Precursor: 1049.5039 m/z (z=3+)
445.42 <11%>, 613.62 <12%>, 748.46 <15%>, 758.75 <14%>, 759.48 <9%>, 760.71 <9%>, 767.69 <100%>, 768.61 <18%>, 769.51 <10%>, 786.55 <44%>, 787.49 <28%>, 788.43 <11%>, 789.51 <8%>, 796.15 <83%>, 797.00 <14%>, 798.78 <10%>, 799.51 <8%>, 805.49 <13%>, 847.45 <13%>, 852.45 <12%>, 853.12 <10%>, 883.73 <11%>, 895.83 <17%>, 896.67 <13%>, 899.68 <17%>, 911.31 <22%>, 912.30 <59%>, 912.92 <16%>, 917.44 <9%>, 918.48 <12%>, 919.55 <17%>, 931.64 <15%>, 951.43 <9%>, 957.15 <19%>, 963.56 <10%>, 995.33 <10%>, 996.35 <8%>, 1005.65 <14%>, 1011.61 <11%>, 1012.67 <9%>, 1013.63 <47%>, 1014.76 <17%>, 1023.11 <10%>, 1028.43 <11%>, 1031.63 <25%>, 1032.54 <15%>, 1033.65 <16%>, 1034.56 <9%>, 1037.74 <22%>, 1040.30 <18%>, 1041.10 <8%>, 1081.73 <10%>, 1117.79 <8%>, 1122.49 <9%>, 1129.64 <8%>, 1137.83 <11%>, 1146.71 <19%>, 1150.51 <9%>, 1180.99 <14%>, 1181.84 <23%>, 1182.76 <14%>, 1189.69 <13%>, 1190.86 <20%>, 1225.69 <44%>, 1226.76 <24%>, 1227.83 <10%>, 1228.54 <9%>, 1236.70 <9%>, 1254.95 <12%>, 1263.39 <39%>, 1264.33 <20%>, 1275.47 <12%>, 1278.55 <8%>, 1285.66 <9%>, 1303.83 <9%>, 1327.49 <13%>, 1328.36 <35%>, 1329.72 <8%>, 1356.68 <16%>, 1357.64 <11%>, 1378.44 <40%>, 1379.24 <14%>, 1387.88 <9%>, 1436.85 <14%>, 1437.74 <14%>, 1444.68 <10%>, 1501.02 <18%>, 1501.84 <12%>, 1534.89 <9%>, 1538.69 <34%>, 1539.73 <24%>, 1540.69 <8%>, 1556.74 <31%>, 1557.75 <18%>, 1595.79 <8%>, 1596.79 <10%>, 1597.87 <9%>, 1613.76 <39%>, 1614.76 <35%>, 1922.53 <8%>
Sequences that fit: {"DYLTEFSEHYASLGPPNPDNLPEDGKLK": 0.99}
PTMs: none; Molecular formula: C141H208N34O48; Theoretical neutral mass: 3145.4880 Da; Error: +0.6 ppm; Matched intensity: 47%; Taxon: Magallana gigas; Precursor neutral mass: 3145.490 Da; Order not shown by the fragments: D1-L3, T4-E5, S7-E8, P16-N17, P18-D19, P22-D24, G25-L27
Annotation: y4 (445.42) | y14++ (767.69) | y7 (786.55) | y7 13C (787.49) | y15++ (796.15) | y16++ (852.45) | y8 (899.68) | y18++ (931.64) | y9 (1013.63) | y9 13C (1014.76) | y20++ (1081.73) | b9 (1122.49) | y22++ (1189.69) | y11 (1225.69) | y11 13C (1226.76) | y23++ (1263.39) | b11 (1356.68) | b11 13C (1357.64) | y25++ (1378.44) | y13 (1436.85) | y13 13C (1437.74) | b27++ (1501.02) | b13-H2O (1538.69) | b13-H2O 13C (1539.73) | b13 (1556.74) | b13 13C (1557.75) | b14-H2O (1595.79) | b14-H2O 13C (1596.79) | b14 (1613.76) | b14 13C (1614.76)

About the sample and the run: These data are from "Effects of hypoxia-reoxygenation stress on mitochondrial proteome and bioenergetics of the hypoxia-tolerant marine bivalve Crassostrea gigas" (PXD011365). In terms of species, the sample is from Magallana gigas. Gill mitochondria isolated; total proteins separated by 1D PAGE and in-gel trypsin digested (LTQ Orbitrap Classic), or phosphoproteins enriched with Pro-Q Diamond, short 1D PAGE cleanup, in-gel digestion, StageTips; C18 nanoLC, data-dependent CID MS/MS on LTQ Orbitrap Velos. Digestion: trypsin. Fragment masses are of low resolution, good to about 0.5 m/z.